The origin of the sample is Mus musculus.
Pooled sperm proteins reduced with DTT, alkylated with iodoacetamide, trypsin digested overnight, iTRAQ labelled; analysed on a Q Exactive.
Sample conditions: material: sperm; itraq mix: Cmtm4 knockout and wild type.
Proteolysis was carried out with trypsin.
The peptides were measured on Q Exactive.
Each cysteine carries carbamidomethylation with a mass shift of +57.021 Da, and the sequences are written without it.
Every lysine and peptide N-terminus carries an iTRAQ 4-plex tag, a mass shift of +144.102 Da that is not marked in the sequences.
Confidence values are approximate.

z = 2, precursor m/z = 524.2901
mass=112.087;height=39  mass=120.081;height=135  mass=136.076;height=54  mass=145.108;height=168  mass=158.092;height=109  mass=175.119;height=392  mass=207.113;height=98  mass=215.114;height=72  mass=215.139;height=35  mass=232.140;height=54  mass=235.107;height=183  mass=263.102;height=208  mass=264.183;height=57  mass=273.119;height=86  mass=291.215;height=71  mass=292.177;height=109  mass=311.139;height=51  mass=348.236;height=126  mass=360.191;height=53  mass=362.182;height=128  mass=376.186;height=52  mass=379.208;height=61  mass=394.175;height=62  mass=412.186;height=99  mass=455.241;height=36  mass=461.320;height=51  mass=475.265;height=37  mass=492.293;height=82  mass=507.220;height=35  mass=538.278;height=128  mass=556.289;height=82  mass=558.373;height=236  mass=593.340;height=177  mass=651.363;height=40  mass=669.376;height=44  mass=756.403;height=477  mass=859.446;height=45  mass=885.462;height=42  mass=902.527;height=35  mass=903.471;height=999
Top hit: FYTLFGR (prob. 99%)
Monoisotopic mass: 1046.5671 Da | Protein: Bifunctional glutamate/proline--tRNA ligase (Eprs1, Q8CGC7) | Measured neutral mass: 1046.566 Da
Explained peaks:
imm(R-NH3) 112.087
imm(F) 120.081
imm(Y) 136.076
intact tag 145.108
y1-NH3 158.092
y1 175.119
y2-NH3 215.114
internal-TL 215.139
y2 232.140
a1 264.183
b1 292.177
y3-NH3 362.182
y3 379.208
b2 455.241
y4-NH3 475.265
y4 492.293
b3-H2O 538.278
b3 556.289
y5 593.340
b4-H2O 651.363
b4 669.376
y6 756.403